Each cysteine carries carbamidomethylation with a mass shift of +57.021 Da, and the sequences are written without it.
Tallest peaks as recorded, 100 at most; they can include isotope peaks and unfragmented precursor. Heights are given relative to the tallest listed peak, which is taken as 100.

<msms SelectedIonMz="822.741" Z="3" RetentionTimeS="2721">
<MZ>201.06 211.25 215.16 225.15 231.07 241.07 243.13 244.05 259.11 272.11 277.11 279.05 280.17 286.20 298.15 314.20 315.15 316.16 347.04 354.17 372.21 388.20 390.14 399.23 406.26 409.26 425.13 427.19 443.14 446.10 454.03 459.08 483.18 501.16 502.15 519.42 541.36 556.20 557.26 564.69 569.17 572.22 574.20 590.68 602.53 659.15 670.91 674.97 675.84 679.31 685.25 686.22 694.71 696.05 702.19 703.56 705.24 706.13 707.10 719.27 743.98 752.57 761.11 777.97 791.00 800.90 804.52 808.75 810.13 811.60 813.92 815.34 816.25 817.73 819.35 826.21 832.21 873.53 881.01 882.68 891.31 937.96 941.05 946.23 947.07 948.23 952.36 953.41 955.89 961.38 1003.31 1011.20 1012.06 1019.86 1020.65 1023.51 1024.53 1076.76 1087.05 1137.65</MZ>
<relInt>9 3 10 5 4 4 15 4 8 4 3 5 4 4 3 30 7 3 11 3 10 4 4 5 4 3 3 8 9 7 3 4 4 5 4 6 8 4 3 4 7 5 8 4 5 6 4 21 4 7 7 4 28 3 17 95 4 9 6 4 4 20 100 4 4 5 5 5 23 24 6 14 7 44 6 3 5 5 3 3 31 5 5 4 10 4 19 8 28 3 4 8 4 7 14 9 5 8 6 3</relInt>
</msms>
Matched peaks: 347.04 y3 +GDR, 446.10 y4 +V, 574.20 y5 +Q, 702.19 y6 +Q, 815.34 y7 +I, 952.36 y8 +H, 1023.51 y9 +A, 674.97 y12++ +PNN, 703.56 y13++ +G, 761.11 y20+++, 215.16 b4++, 572.22 b5 +E(me), 947.07 b17++, 556.20 y5-H2O, 685.25 y6-NH3, 694.71 y13-NH3++ or y13-H2O++, 817.73 b15-H2O++ or b15-NH3++, 686.22 y6-NH3 iso1, 953.41 y8 iso1, 1024.53 y9 iso1
Match: VSELE(me)DFINGPNNAHIQQVGDR
Match confidence: 60%
Could also be: VSELED(me)FINGPNNAHIQQVGDR, 10%; VSE(me)LEDFINGPNNAHIQQVGDR, 5%; something else, 25%

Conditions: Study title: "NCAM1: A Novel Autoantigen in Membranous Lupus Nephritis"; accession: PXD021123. This one is from Homo sapiens. The protease used was trypsin. Spectra from Orbitrap Fusion Lumos. MS2 resolution: low (0.5 m/z tolerance).